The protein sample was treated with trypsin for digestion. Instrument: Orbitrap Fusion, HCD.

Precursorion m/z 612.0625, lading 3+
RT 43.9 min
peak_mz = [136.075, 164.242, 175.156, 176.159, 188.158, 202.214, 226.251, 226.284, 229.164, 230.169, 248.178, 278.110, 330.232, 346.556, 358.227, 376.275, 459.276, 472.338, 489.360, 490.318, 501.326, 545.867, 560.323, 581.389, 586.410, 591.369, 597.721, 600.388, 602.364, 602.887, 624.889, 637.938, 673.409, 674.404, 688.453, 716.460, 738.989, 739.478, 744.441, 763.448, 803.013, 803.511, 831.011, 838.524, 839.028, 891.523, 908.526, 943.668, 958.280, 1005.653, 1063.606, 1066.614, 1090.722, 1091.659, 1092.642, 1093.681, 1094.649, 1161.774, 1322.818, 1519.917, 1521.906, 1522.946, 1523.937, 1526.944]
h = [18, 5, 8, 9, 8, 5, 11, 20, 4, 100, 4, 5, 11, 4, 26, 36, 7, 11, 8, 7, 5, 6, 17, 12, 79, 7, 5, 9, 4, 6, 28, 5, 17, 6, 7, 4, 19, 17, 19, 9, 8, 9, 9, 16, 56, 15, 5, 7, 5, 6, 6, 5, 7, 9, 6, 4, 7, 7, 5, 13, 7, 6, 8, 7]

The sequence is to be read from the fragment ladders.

For the precursor at m/z 612.0625 in charge state 3+, the neutral mass is 1833.166 Da.

Starting from water plus a proton (19.018), the y series reads from the C-terminus:
y1 376.275: +357.257 = K(+229.16)
y2 489.360: +113.085 = L/I
y3 586.410: +97.050 = P
y4 943.668: +357.258 = K(+229.16)
y5 1090.722: +147.054 = F
y6 1161.774: +71.052 = A
What remains between the final y ion and the whole peptide (MH+)? 672.40 = an unassigned stretch

b ladder (N-terminus first), start = proton (1.007):
b1 358.227: +357.220 = Q with the terminal +229.16
b2 459.276: +101.049 = T
b3 560.323: +101.047 = T
b4 673.409: +113.086 = L/I
b5 744.441: +71.032 = A
b6 891.523: +147.082 = F

The sequence assigned to this spectrum is (tmt)-QTTLAFK(tmt)PIK(tmt), and its computed mass is 1833.170 Da. These steps cannot tell L from I.

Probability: 99%
Peak identities: 376.28 = y1, 489.36 = y2, 586.41 = y3, 943.67 = y4, 472.34 = y4^2, 1090.72 = y5, 545.87 = y5^2, 1161.77 = y6, 581.39 = y6^2, 637.94 = y7^2, 688.45 = y8^2, 738.99 = y9^2, 358.23 = b1, 459.28 = b2, 560.32 = b3, 673.41 = b4, 744.44 = b5, 891.52 = b6, 624.89 = b7^2, 330.23 = a1, 230.17 = cleaved tag